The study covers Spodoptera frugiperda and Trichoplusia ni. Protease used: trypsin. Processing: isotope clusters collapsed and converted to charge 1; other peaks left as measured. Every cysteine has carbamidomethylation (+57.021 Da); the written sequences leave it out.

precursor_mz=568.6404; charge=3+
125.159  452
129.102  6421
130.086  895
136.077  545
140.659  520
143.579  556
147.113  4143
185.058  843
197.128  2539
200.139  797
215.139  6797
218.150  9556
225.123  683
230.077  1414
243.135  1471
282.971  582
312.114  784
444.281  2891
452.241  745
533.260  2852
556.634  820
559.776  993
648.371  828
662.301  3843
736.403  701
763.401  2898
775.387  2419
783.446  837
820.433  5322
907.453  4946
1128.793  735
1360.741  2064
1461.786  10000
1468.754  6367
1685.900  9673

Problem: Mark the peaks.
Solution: 129.102 is y1-H2O, 130.086 is y1-NH3, 147.113 is y1, 200.139 is y2-H2O, 215.139 is a2, 218.150 is y2, 225.123 is b2-H2O, 243.135 is b2, 444.281 is int. LTTK, 452.241 is y8^2, 533.260 is y5, 662.301 is y6, 775.387 is y7, 1360.741 is y12, 1461.786 is y13, 1468.754 is b13-H2O

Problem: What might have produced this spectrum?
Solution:
#1 ELTTKVEKLEEADAK	99%

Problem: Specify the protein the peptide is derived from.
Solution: Clathrin heavy chain (LOC118274453, A0A9R0EXF0, Spodoptera frugiperda), residues 1612 to 1626 (other genes whose proteins hold it: 2).

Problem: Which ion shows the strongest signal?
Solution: It is y13 at m/z 1461.786: the last 13 residues (TTKVEKLEEADAK), charge 1+.